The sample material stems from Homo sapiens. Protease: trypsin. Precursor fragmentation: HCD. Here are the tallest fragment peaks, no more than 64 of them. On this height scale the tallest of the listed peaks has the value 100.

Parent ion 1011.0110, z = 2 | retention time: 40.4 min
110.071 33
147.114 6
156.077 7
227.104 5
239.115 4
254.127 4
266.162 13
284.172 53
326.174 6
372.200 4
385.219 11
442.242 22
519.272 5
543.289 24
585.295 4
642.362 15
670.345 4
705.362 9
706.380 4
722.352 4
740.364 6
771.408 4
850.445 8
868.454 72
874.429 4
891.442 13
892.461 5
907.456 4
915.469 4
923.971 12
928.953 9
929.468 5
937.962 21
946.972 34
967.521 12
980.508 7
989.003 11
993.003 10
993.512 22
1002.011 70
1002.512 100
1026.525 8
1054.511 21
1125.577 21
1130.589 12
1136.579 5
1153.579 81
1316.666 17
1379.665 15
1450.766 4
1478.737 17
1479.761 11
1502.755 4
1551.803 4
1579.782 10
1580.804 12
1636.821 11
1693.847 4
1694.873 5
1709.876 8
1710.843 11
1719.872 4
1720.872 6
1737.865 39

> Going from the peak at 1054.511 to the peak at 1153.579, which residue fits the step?
A residue mass of 99.068, that of valine (V), matches the observed gap of 99.068.

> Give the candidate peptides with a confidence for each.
{"NRTFSVWYVPEVTGTHK": "confident, 98%"}

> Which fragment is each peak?
- y(1), 147.11
- y(2), 284.17
- y(3), 385.22
- y(4), 442.24
- y(5), 543.29
- y(6), 642.36
- y(7), 771.41
- y(8), 868.45
- y(9), 967.52
- y(10), 1130.59
- y(11), 1316.67
- y(13), 1502.76
- b(3), 372.20
- b(4), 519.27
- b(6), 705.36
- b(7), 891.44
- b(8), 1054.51
- b(9), 1153.58
- b(11), 1379.67
- b(12), 1478.74
- b(13), 1579.78
- b(14), 1636.82
- b(15), 1737.87
- b(16)++, 937.96
- y(2)-H2O, 266.16
- y(8)-H2O, 850.45
- b(2)-NH3, 254.13
- b(7)-NH3, 874.43
- b(15)-H2O, 1719.87
- b(16)-H2O++, 928.95
- b(16)-NH3++, 929.47
- a(13), 1551.80
- a(15), 1709.88
- prec-H2O++, 1002.01
- prec-NH3++, 1002.51
- internal-PE, 227.10
- internal-TH, 239.12
- internal-VPE, 326.17
- imm. H, 110.07
- b(15)-H2O iso1, 1720.87

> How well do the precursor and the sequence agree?
m/z (calc) = 1011.0156; error = -4.6 ppm.